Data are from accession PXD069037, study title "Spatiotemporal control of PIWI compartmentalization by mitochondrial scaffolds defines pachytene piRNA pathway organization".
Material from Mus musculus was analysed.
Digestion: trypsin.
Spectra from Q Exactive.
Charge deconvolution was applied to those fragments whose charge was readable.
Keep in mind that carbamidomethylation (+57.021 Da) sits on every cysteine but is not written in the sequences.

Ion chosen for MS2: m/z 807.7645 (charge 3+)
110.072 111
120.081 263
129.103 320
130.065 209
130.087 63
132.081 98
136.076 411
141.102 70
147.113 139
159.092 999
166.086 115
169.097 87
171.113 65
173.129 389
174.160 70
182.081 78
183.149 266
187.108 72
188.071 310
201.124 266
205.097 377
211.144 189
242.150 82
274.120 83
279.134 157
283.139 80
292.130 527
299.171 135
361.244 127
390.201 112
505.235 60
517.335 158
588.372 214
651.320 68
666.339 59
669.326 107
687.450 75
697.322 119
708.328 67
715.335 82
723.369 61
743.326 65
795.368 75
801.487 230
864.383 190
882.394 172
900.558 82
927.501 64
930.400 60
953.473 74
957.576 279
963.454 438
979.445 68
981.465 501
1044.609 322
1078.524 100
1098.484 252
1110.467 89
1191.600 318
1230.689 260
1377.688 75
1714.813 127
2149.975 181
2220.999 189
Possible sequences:
#1 VLGEHGDSSVPIWSGVNVAGVTLK (0.99)
PTMs: none
Chemical formula: C108H173N29O34
Precursor mass error: +0.7 ppm
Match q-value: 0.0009
Species: Mus musculus
Precursor neutral mass: 2420.272 Da
Peptide ends: one end was not made by the enzyme
Fragment matches: 159.09 Imm-W; 981.47 b10+; 963.45 b10-H2O+; 173.13 internal VT-CO; 1044.61 y11+; 129.10 y1-H2O+; 1191.60 b12+; 957.58 y10+; 183.15 internal PI-CO; 201.12 internal VT; 1230.69 y12+; 801.49 y8+; 588.37 y6+; 864.38 b9-H2O+; 211.14 internal PI; 882.39 b9+; 517.34 y5+; 147.11 y1+; 361.24 y3+; 110.07 Imm-H; 1078.52 b11+; 169.10 internal SV-H2O; 274.12 internal WS; 900.56 y9+; 1377.69 b13+; 687.45 y7+; 795.37 b8+; 953.47 a10+; 187.11 internal SV; 708.33 b7+; 171.11 internal LG; 130.09 y1-NH3+